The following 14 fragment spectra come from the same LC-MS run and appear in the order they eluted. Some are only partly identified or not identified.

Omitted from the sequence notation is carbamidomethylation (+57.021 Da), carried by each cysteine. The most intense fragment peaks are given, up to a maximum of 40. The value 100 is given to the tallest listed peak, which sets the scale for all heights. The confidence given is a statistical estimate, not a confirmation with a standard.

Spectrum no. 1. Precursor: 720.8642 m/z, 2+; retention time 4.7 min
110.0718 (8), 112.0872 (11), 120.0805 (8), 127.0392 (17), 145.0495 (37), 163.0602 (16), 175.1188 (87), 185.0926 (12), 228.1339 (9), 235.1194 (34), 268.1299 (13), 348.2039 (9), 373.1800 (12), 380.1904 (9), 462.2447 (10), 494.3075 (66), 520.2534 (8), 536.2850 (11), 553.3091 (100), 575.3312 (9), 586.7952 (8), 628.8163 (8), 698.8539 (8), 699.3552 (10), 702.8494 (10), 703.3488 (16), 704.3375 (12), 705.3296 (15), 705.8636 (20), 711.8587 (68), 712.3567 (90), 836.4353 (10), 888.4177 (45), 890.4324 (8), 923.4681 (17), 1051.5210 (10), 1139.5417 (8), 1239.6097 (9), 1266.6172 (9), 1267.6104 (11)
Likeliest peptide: PSTSQSGSRPPPSR - toss-up
Fragment ions:
* 175.1188 = y1
* 553.3091 = y5
* 628.8163 = y12++
* 185.0926 = b2
* 888.4177 = b9
* 1266.6172 = b13
* 536.2850 = y5-NH3
* 836.4353 = y8-NH3
* 923.4681 = y9-NH3
* 1051.5210 = y10-NH3
* 1239.6097 = y12-NH3
* 268.1299 = b3-H2O
* 711.8587 = parent-H2O++
* 712.3567 = parent-NH3++
* 112.0872 = Imm-R-NH3
* 1267.6104 = b13 isotope

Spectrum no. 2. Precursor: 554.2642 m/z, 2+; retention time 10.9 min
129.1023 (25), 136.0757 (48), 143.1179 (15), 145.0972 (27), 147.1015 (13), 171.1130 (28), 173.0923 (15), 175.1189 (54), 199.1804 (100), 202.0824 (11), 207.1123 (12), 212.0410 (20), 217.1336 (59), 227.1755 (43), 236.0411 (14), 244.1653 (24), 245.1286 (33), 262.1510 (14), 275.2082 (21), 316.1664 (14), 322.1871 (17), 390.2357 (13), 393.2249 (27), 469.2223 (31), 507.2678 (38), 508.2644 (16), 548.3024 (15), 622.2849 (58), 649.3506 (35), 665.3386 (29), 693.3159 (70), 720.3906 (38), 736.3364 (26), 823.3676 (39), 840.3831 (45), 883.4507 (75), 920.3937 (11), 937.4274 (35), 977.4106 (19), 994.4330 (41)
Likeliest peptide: LGNSNN[Deamidated]NAFR - very likely
Precursor mass error: +3.0 ppm; Cleavages seen: 8 of 9; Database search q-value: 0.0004; Protein match: EF-hand domain-containing protein (CHLRE_10g466650v5, A8I1S7)
Fragment ions:
* 175.1189 = y1
* 322.1871 = y2
* 393.2249 = y3
* 507.2678 = y4
* 736.3364 = y6
* 823.3676 = y7
* 994.4330 = y9
* 171.1130 = b2
* 920.3937 = y8-NH3
* 977.4106 = y9-NH3
* 143.1179 = a2

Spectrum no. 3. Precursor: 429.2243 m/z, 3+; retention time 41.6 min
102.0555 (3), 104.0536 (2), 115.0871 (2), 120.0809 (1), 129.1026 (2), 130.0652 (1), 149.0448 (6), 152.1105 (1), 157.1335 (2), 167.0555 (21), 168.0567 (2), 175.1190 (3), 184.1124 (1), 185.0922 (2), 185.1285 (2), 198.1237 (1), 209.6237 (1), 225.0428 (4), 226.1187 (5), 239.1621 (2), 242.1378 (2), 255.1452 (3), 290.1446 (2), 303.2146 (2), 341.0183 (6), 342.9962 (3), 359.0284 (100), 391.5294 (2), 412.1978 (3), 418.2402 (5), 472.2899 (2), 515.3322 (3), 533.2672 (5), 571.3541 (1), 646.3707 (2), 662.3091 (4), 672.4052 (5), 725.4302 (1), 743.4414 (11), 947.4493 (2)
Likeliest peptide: LPQWVEN[Deamidated]DRK - likely
Fragment ions:
* 303.2146 = y2
* 152.1105 = y2++
* 418.2402 = y3
* 209.6237 = y3++
* 533.2672 = y4
* 662.3091 = y5
* 947.4493 = y7
* 391.5294 = y9+++
* 129.1026 = y1-H2O
* 102.0555 = Imm-E

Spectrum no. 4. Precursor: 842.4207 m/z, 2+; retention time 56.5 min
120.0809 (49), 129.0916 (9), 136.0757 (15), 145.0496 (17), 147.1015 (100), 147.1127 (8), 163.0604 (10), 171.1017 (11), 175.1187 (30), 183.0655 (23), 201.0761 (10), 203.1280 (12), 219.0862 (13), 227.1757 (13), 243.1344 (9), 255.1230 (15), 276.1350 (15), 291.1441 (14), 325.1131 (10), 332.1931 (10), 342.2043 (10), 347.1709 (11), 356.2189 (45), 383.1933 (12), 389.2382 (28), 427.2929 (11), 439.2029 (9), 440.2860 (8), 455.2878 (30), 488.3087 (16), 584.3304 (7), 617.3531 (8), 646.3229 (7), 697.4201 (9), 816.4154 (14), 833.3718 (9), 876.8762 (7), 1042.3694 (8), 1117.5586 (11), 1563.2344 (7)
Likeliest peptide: GAFYQNSVAVEGGANAK with an M+1 precursor - toss-up / GAFYQN[Deamidated]SVAVEGGANAK - long shot
Fragment ions, assuming the first:
* 147.1127 = y1
* 332.1931 = y3
* 646.3229 = y7
* 816.4154 = y9
* 276.1350 = b3
* 439.2029 = b4
* 120.0809 = Imm-F
* 136.0757 = Imm-Y

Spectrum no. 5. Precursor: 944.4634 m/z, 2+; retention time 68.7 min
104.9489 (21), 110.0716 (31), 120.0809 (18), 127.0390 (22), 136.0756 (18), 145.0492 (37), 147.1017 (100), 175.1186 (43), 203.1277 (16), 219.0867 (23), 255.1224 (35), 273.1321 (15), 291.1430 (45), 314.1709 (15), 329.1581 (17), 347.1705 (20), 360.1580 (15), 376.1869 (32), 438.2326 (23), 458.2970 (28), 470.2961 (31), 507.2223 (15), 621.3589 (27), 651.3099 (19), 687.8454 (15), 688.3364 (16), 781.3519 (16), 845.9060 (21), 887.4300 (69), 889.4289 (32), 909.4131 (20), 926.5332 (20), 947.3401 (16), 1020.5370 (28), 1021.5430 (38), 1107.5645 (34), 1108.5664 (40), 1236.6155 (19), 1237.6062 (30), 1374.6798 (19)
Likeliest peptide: VVDEAHESPISSIAYN[Deamidated]R - very likely
Precursor mass error: +5.9 ppm; Cleavages seen: 6 of 16; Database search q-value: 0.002; Protein match: Uncharacterized protein (CHLRE_01g032150v5, A0A2K3E6T1)
Fragment ions:
* 175.1186 = y1
* 1021.5430 = y9
* 1108.5664 = y10
* 1237.6062 = y11
* 1374.6798 = y12
* 687.8454 = y12++
* 314.1709 = b3
* 651.3099 = b6
* 507.2223 = y4-NH3
* 110.0716 = Imm-H
* 136.0756 = Imm-Y

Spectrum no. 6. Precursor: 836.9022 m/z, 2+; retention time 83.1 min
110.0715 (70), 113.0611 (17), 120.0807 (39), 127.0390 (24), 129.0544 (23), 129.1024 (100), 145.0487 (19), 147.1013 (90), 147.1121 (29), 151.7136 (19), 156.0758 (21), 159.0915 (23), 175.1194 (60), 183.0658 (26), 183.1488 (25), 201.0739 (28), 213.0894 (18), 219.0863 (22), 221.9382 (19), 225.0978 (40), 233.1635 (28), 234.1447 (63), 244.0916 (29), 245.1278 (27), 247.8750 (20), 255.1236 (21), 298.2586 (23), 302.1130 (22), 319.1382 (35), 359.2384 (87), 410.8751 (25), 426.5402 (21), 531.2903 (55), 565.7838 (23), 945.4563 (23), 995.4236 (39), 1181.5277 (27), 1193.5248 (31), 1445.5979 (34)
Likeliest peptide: KVTYWDAYDGN[Deamidated]AIR - very likely
Precursor mass error: +0.3 ppm; Cleavages seen: 4 of 13; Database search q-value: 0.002
Fragment ions:
* 175.1194 = y1
* 359.2384 = y3
* 531.2903 = y5
* 1181.5277 = y10
* 244.0916 = internal GN[Deamidated]A
* 159.0915 = Imm-W

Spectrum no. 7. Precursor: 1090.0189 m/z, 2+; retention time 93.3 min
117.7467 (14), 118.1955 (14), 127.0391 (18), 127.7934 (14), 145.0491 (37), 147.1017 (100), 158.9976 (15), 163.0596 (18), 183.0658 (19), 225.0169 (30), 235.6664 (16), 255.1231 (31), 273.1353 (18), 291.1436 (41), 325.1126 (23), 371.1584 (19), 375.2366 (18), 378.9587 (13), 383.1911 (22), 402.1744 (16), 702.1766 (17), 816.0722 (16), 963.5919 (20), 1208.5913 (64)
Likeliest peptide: PASNGADQGTAPGGTMAYGVLSR with an M+1 precursor - toss-up
Fragment ions:
* 375.2366 = y3
* 1208.5913 = y12

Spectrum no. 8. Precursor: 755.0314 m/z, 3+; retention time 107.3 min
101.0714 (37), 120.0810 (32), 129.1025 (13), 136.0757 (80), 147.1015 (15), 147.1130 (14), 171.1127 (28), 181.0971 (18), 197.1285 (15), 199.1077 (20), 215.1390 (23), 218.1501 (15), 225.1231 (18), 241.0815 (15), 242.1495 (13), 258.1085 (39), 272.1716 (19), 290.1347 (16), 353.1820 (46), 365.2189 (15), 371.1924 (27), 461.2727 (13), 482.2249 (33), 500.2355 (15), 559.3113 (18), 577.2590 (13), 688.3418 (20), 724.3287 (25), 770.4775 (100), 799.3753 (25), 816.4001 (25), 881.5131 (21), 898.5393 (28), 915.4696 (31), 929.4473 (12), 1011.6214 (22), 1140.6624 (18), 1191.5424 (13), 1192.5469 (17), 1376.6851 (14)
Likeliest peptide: PTAGSYFYSSSSLVQEGHFAK - near certain
Precursor mass error: +5.8 ppm; Cleavages seen: 10 of 20; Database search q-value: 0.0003; Protein match: Radial spoke protein 10 (RSP10, Q27YU4)
Fragment ions:
* 147.1130 = y1
* 218.1501 = y2
* 365.2189 = y3
* 688.3418 = y6
* 816.4001 = y7
* 915.4696 = y8
* 1376.6851 = y13
* 199.1077 = b2
* 577.2590 = b6
* 724.3287 = b7
* 129.1025 = y1-H2O
* 799.3753 = y7-NH3
* 181.0971 = b2-H2O
* 171.1127 = a2
* 242.1495 = a3
* 101.0714 = Imm-Q
* 120.0810 = Imm-F
* 136.0757 = Imm-Y

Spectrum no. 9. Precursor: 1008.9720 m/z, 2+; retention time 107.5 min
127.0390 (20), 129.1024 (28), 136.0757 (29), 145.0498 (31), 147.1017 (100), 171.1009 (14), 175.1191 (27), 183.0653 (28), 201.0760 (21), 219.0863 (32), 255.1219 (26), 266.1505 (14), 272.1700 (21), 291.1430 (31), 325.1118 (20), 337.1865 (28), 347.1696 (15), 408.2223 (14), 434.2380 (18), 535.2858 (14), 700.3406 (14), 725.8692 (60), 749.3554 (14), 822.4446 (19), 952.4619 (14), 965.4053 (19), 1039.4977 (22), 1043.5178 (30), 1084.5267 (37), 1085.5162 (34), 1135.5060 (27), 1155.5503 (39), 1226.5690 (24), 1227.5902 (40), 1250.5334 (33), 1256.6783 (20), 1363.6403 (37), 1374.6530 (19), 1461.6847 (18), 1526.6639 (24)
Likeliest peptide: AGAGGNQSFAAGGGGGVSGFFSR with an M+1 precursor - toss-up
Fragment ions:
* 175.1191 = y1
* 700.3406 = y6
* 1084.5267 = y12
* 1155.5503 = y13
* 952.4619 = y10-H2O

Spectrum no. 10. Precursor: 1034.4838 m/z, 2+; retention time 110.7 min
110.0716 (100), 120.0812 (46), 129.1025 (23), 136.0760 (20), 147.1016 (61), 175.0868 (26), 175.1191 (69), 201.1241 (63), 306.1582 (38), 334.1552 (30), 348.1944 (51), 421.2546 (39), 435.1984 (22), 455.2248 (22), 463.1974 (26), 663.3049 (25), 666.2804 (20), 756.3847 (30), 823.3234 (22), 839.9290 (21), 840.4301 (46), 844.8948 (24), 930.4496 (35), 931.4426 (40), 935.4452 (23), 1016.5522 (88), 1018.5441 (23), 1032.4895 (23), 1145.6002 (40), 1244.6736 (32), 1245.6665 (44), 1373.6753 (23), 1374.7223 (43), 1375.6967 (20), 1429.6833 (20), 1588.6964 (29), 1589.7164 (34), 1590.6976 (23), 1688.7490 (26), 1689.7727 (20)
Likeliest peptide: no peptide assigned

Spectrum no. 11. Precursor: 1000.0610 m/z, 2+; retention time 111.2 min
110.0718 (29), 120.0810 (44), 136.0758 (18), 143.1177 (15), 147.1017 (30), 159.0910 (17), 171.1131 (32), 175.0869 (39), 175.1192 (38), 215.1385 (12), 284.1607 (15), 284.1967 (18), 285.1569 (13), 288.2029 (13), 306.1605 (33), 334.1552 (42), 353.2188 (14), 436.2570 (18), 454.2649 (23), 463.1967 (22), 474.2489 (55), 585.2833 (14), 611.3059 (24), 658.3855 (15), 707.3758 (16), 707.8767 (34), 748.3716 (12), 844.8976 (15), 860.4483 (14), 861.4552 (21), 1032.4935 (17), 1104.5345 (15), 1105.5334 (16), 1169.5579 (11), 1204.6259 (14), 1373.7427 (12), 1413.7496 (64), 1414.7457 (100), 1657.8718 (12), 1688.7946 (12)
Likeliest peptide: AVLTSLPLVQDLHHPAMR with an M+1 precursor - very likely
Cleavages seen: 10 of 17; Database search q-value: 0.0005
Fragment ions:
* 175.1192 = y1
* 306.1605 = y2
* 474.2489 = y4
* 611.3059 = y5
* 748.3716 = y6
* 861.4552 = y7
* 1104.5345 = y9
* 1413.7496 = y12
* 707.3758 = y12++
* 171.1131 = b2
* 284.1967 = b3
* 454.2649 = b5-H2O
* 143.1177 = a2
* 215.1385 = internal LT
* 110.0718 = Imm-H
* 707.8767 = y12++ isotope
* 1105.5334 = y9 isotope
* 1414.7457 = y12 isotope

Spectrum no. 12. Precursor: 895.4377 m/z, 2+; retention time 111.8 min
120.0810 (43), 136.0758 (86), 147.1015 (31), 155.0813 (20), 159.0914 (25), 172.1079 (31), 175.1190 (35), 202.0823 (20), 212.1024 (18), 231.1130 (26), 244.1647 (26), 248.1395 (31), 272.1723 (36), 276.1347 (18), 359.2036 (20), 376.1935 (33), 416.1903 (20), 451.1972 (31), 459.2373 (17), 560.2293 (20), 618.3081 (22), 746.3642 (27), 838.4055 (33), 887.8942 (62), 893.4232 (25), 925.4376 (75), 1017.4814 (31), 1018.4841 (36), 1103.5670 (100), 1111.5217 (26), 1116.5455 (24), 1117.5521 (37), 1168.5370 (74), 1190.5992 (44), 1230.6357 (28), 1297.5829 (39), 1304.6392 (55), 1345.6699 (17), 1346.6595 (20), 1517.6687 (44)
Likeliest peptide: GSNSDVIVWDVAACAPK with an M+1 precursor - toss-up
Fragment ions:
* 244.1647 = y2
* 1017.4814 = y9
* 1116.5455 = y10
* 560.2293 = b6
* 1297.5829 = b13-NH3
* 231.1130 = a3
* 159.0914 = Imm-W
* 1018.4841 = y9 isotope
* 1117.5521 = y10 isotope

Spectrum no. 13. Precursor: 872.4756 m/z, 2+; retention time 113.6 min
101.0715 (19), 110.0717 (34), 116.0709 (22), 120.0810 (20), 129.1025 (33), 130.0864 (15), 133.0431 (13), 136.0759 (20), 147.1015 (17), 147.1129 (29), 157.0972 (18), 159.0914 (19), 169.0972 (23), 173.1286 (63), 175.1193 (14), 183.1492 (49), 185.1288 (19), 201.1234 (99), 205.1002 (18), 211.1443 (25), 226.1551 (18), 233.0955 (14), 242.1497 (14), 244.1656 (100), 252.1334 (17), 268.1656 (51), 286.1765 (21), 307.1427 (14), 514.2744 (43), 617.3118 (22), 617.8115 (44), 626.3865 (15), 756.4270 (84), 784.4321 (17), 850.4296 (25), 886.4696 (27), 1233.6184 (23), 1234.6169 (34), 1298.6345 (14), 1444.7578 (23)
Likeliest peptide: TMPPSTFTIAAPATLPK - likely
Fragment ions:
* 147.1129 = y1
* 244.1656 = y2
* 626.3865 = y6
* 756.4270 = y15++
* 233.0955 = b2
* 129.1025 = y1-H2O
* 130.0864 = y1-NH3
* 226.1551 = y2-H2O
* 205.1002 = a2
* 268.1656 = internal TIA-H2O
* 286.1765 = internal TIA
* 120.0810 = Imm-F

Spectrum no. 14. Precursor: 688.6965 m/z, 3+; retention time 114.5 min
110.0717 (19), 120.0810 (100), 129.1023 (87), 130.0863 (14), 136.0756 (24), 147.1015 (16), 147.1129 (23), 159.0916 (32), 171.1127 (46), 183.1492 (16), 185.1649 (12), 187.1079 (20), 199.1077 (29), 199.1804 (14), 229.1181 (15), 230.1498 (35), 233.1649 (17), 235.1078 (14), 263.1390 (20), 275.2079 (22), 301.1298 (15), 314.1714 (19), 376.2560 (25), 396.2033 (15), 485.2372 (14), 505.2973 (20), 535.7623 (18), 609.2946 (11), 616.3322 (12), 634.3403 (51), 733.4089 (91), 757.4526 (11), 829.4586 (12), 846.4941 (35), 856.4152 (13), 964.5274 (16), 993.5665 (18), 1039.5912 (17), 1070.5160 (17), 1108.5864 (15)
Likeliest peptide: TPWDKIDVDFLVEETKK with an M+1 precursor - near certain
Cleavages seen: 11 of 16; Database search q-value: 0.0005
Fragment ions:
* 147.1129 = y1
* 275.2079 = y2
* 376.2560 = y3
* 505.2973 = y4
* 634.3403 = y5
* 733.4089 = y6
* 846.4941 = y7
* 993.5665 = y8
* 1108.5864 = y9
* 199.1077 = b2
* 856.4152 = b7
* 1070.5160 = b9
* 535.7623 = b9++
* 609.2946 = b10++
* 129.1023 = y1-H2O
* 130.0863 = y1-NH3
* 616.3322 = y5-H2O
* 171.1127 = a2
* 229.1181 = internal ID
* 230.1498 = internal TK
* 120.0810 = Imm-F
* 159.0916 = Imm-W

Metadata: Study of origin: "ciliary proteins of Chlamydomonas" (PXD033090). Sample: Chlamydomonas reinhardtii. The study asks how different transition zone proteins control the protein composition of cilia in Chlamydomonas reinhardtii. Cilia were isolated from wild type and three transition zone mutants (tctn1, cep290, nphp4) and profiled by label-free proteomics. Cilia isolated by pH shock deciliation and sucrose gradient; RIPA lysis, acetone precipitation, reduction/alkylation, trypsin digestion in SDC; nano-LC C18 (EASY-nLC1200) on Q Exactive HF-X, DDA top 20 HCD; label-free quantification. Recorded for this sample: strain: 21gr (CC-1690, mt+); genotype: wild type; material: cilia. Proteins were cut into peptides with trypsin. Which fragmentation method? HCD.